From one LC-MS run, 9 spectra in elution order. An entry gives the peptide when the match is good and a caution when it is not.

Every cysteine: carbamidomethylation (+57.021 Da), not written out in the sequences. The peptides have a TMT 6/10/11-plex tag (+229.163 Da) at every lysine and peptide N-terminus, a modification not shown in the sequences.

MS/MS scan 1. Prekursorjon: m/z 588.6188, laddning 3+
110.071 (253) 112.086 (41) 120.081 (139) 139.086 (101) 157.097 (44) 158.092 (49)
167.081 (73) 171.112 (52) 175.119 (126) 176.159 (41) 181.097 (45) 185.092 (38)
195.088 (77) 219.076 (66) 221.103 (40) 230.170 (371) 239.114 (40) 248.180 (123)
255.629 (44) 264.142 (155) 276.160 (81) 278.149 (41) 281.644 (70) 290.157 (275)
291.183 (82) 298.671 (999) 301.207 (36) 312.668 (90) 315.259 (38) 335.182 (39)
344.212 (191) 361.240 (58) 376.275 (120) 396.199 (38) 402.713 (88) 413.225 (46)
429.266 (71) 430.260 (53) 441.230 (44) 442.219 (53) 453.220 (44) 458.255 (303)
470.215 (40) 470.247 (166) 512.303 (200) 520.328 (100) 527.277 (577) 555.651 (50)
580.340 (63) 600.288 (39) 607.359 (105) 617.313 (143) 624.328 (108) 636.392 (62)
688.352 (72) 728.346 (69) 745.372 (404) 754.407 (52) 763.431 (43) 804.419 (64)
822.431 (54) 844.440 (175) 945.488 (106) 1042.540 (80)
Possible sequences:
1. NNS[Phospho]PPTVGAFGHTR [99%]
Modified residues: phosphorylation on S3
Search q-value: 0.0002
Neutral mass: 1762.835 Da
Assignments: 175.119 y1, 413.225 y3, 470.247 y4, 617.313 y5, 688.352 y6, 745.372 y7, 844.440 y8, 945.488 y9, 1042.540 y10, 344.212 b1, 458.255 b2, 158.092 y1-NH3, 396.199 y3-NH3, 453.220 y4-NH3, 600.288 y5-NH3, 728.346 y7-NH3, 441.230 b2-NH3, 527.277 b3-H3PO4, 624.328 b4-H3PO4, 822.431 b6-H3PO4, 430.260 a2, 157.097 int(VG), 195.088 int(GH), 221.103 int(HT-H2O), 239.114 int(HT), 110.071 imm H, 112.086 imm R-NH3, 120.081 imm F, 230.170 cleaved tag

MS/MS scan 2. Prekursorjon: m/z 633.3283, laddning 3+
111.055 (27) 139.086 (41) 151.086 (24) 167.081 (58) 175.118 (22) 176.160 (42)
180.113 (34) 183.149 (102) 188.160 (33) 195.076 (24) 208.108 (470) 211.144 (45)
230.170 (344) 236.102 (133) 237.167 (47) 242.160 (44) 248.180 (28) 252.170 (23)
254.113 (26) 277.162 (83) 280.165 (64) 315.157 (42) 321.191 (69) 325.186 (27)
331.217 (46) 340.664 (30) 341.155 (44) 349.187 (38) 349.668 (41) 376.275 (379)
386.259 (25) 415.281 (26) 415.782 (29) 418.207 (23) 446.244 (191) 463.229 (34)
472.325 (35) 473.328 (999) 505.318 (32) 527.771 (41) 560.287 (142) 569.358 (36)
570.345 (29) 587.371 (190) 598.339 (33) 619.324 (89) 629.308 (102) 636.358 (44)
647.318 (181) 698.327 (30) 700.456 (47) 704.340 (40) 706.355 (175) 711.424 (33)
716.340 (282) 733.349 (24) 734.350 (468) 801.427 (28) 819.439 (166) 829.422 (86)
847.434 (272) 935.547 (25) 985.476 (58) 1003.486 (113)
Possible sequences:
1. TDNSSLSS[Phospho]PLNPK [80%]
2. TDNSSLS[Phospho]SPLNPK [15%]
Neutral mass: 1896.963 Da
Assignments for the leading candidate: 376.275 y1, 473.328 y2, 237.167 y2²⁺, 587.371 y3, 700.456 y4, 331.217 b1, 446.244 b2, 560.287 b3, 647.318 b4, 734.350 b5, 847.434 b6, 569.358 y3-H2O, 570.345 y3-NH3, 629.308 b4-H2O, 716.340 b5-H2O, 829.422 b6-H2O, 1003.486 b8-H3PO4, 619.324 a4, 706.355 a5, 819.439 a6, 183.149 int(PL-CO), 211.144 int(PL), 325.186 int(PLN), 230.170 cleaved tag

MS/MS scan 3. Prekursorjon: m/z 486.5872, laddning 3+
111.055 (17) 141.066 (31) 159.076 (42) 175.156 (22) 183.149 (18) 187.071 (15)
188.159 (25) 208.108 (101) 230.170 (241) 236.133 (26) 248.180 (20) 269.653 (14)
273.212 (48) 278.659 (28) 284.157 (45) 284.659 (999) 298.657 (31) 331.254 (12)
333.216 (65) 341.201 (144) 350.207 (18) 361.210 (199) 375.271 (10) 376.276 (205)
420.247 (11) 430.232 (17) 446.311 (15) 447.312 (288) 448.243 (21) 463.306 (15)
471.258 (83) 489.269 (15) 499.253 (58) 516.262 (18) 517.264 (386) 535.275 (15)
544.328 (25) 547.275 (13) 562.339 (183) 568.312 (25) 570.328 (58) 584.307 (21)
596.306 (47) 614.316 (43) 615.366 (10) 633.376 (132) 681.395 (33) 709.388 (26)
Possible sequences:
1. MSS[Phospho]PLADAK [98%]
Modified residues: phosphorylation on S3
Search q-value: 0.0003
Neutral mass: 1456.740 Da
Assignments: 376.276 y1, 447.312 y2, 562.339 y3, 633.376 y4, 361.210 b1, 448.243 b2, 544.328 y3-H2O, 615.366 y4-H2O, 430.232 b2-H2O, 517.264 b3-H3PO4, 614.316 b4-H3PO4, 333.216 a1, 420.247 a2, 159.076 int(AD-CO), 187.071 int(AD), 230.170 cleaved tag

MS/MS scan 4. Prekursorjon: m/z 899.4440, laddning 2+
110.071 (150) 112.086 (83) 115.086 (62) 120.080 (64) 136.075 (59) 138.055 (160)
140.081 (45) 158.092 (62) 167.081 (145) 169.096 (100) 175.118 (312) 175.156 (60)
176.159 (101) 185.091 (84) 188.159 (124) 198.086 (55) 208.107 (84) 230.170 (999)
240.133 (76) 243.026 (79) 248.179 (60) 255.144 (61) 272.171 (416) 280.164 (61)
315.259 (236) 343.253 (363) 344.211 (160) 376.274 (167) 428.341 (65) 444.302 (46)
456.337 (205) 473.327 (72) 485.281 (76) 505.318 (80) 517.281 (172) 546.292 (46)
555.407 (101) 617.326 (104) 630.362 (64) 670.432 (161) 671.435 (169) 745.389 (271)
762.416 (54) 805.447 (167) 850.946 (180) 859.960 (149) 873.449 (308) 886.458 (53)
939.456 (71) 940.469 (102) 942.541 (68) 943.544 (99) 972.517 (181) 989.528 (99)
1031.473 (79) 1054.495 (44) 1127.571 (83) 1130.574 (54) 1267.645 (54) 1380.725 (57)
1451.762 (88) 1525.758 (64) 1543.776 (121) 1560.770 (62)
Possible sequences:
1. LLVDSQGLSGCS[Phospho]PR [90%]
2. LLVDSQGLS[Phospho]GCSPR [5%]
Modified residues: phosphorylation on S12
Neutral mass: 1796.873 Da
Assignments for the leading candidate: 175.118 y1, 272.171 y2, 343.253 b1, 456.337 b2, 555.407 b3, 670.432 b4, 942.541 b7, 158.092 y1-NH3, 255.144 y2-NH3, 315.259 a1, 428.341 a2, 112.086 imm R-NH3, 230.170 cleaved tag

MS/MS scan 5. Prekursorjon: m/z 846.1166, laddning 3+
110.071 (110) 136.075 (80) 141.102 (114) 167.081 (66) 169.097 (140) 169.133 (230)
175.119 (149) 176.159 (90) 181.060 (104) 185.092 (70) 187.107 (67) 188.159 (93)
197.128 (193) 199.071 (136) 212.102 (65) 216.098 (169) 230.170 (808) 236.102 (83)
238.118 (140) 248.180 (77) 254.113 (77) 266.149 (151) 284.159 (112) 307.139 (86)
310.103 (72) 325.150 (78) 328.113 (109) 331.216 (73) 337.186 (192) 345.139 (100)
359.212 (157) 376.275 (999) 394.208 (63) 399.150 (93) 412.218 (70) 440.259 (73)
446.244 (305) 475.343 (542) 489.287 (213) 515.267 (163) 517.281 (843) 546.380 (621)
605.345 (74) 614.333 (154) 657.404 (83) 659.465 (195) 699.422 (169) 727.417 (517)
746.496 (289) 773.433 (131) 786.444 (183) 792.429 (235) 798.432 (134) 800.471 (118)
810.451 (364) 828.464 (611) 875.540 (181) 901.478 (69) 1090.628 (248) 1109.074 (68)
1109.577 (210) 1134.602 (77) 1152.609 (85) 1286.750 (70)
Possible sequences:
1. ESAPLTPSS[Phospho]APVSQESLAVK [50%]
2. ESAPLTPS[Phospho]SAPVSQESLAVK [45%]
Neutral mass: 2535.328 Da
Assignments for the leading candidate: 376.275 y1, 475.343 y2, 546.380 y3, 659.465 y4, 746.496 y5, 875.540 y6, 1090.628 y8, 1286.750 y10, 359.212 b1, 446.244 b2, 517.281 b3, 614.333 b4, 727.417 b5, 828.464 b6, 810.451 b6-H2O, 1152.609 b10-H3PO4, 331.216 a1, 489.287 a3, 699.422 a5, 800.471 a6, 141.102 int(AP-CO), 167.081 int(PS-H2O), 169.097 int(AP), 169.133 int(PV-CO), 185.092 int(PS), 187.107 int(VS), 197.128 int(PV), 216.098 int(SQ), 266.149 int(PVS-H2O), 284.159 int(PVS), 345.139 int(SQE), 412.218 int(PVSQ), 230.170 cleaved tag

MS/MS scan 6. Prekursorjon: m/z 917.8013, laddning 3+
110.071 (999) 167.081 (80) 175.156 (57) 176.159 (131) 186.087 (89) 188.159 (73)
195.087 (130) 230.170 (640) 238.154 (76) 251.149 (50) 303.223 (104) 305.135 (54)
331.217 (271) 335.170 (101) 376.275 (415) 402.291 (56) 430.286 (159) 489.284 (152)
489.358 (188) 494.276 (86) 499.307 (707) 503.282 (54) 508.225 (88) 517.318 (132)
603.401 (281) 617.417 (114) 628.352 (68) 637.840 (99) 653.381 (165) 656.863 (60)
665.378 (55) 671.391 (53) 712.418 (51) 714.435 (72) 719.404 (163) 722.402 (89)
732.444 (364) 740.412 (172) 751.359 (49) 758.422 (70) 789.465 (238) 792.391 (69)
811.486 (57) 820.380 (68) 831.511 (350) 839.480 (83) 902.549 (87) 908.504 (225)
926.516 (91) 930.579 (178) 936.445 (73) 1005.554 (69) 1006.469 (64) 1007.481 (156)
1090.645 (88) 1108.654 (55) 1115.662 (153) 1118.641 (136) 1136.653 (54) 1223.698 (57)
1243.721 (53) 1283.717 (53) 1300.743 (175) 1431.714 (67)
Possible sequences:
1. TVS[Phospho]PGSVS[Phospho]PIHGQGQVVENLK [65%]
2. TVSPGS[Phospho]VS[Phospho]PIHGQGQVVENLK [35%]
Neutral mass: 2750.382 Da
Assignments for the leading candidate: 376.275 y1, 489.358 y2, 603.401 y3, 732.444 y4, 831.511 y5, 930.579 y6, 1115.662 y8, 1243.721 y9, 1300.743 y10, 719.404 y11²⁺, 331.217 b1, 430.286 b2, 751.359 b5, 714.435 y4-H2O, 1283.717 y10-NH3, 499.307 b3-H3PO4, 653.381 b5-H3PO4, 740.412 b6-H3PO4, 820.380 b6-H2O, 839.480 b7-H3PO4, 303.223 a1, 402.291 a2, 186.087 int(GQ), 195.087 int(HG), 251.149 int(IH), 110.071 imm H, 230.170 cleaved tag

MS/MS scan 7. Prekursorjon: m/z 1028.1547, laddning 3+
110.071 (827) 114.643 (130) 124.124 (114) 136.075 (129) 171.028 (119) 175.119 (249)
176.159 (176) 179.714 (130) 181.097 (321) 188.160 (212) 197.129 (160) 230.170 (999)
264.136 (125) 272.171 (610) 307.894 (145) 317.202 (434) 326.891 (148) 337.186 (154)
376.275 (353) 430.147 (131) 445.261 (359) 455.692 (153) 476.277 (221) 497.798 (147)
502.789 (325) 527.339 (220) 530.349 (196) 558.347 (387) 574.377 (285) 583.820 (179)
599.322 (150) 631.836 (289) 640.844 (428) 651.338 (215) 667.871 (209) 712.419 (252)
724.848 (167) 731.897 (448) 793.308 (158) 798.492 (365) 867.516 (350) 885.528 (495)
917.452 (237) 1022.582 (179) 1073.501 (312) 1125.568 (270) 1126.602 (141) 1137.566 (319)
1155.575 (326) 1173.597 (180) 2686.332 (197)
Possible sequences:
1. SPLLSASHSGNVT[Phospho]PTAPPYLQESS[Phospho]PR [55%]
2. SPLLSASHSGNVT[Phospho]PTAPPYLQES[Phospho]SPR [15%]
3. SPLLSASHSGNVT[Phospho]PT[Phospho]APPYLQESSPR [15%]
4. something else [15%]
Neutral mass: 3081.442 Da
Assignments for the leading candidate: 175.119 y1, 272.171 y2, 317.202 b1, 527.339 b3, 798.492 b6, 885.528 b7, 1022.582 b8, 583.820 b10²⁺, 640.844 b11²⁺, 1155.575 y10-H3PO4, 867.516 b7-H2O, 502.789 b8-H2O²⁺, 631.836 b11-H2O²⁺, 731.897 b13-H3PO4²⁺, 599.322 int(PPYLQ), 110.071 imm H, 136.075 imm Y, 230.170 cleaved tag

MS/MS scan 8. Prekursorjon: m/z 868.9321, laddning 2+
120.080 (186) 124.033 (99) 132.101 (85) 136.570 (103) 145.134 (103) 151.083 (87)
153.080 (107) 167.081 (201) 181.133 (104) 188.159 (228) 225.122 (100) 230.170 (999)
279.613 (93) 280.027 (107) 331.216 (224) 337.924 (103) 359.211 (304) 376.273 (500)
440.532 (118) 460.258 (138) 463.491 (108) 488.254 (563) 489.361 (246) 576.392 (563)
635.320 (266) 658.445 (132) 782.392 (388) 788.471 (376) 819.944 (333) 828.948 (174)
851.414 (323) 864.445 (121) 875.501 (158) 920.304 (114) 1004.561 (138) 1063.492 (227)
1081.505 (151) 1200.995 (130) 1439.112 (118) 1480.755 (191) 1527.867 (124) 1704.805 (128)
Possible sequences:
1. EEFFS[Phospho]PDSLK [99%]
Modified residues: phosphorylation on S5
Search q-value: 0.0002
Neutral mass: 1735.850 Da
Assignments: 376.273 y1, 489.361 y2, 576.392 y3, 788.471 y5, 359.211 b1, 488.254 b2, 635.320 b3, 782.392 b4, 1004.561 y7-H3PO4, 851.414 b5-H3PO4, 1063.492 b7-H3PO4, 331.216 a1, 460.258 a2, 819.944 prec-H3PO4²⁺, 120.080 imm F, 230.170 cleaved tag

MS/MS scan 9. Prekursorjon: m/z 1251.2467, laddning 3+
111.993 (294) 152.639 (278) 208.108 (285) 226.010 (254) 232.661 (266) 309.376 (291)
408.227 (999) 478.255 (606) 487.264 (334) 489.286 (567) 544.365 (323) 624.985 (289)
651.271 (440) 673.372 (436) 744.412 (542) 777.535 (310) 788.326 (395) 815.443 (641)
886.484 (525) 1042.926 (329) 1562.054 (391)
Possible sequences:
1. STAPSAAASASASAAASS[Phospho]PAGGGAEALELLEHCGVCR [30%]
2. STAPSAAASASAS[Phospho]AAASSPAGGGAEALELLEHCGVCR [10%]
3. STAPSAAASASASAAAS[Phospho]SPAGGGAEALELLEHCGVCR [10%]
4. STAPSAAASAS[Phospho]ASAAASSPAGGGAEALELLEHCGVCR [10%]
5. something else [40%]
Neutral mass: 3750.718 Da
Assignments for the leading candidate: 651.271 y5, 788.326 y6, 489.286 b3, 673.372 b5, 744.412 b6, 815.443 b7, 886.484 b8

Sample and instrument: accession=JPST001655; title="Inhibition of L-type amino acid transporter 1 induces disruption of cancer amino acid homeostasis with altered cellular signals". The sample under study is from Homo sapiens. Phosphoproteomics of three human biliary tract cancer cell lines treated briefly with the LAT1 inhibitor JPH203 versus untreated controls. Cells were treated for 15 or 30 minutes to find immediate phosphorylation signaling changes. Tryptic phosphopeptides enriched by Fe(III)-IMAC, TMT 10-plex labeled, mixed, high pH C18 fractionated; nano LC-MS/MS on Q Exactive, MS2-based TMT quantitation. Sample details: material: biliary tract cancer cells; strain: KKU-100; time: 30 min; extract: Fe(III)-IMAC phosphopeptide enrichment. The proteins were cleaved with trypsin. MS/MS acquired on Q Exactive.